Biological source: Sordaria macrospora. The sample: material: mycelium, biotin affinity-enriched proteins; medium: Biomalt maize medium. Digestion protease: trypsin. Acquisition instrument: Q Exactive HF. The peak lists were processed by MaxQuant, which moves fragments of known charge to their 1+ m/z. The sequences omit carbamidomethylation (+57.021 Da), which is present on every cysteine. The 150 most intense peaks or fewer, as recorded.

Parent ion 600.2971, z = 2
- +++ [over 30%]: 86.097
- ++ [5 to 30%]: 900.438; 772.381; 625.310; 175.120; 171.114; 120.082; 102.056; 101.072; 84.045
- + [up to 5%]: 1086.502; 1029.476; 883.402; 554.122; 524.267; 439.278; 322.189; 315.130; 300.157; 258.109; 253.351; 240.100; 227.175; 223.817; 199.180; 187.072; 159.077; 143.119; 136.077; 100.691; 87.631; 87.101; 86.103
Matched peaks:
175.12  y1
322.19  y2
524.27  y4
625.31  y5
772.38  y6
900.44  y7
1029.48  y8
1086.50  y9
171.11  b2
300.16  b3
883.40  y7-NH3
143.12  a2
159.08  internal GE-CO
187.07  internal GE
240.10  internal EQ-H2O
258.11  internal EQ
315.13  internal GEQ
84.05  immonium E-H2O
86.10  immonium L/I
101.07  immonium Q
102.06  immonium E
120.08  immonium F
87.10  immonium L/I M+1
Likeliest peptide: IGEQFTAMFR
Confidence: high
Could also be: none in contention
PTMs: none
Formula: C54H82N14O15S
Calculated mass: 1198.5805 Da
Share of listed intensity explained: 91%
Cleavages seen: 8 of 9
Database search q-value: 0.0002
Residues the ladder does not order: A7-M8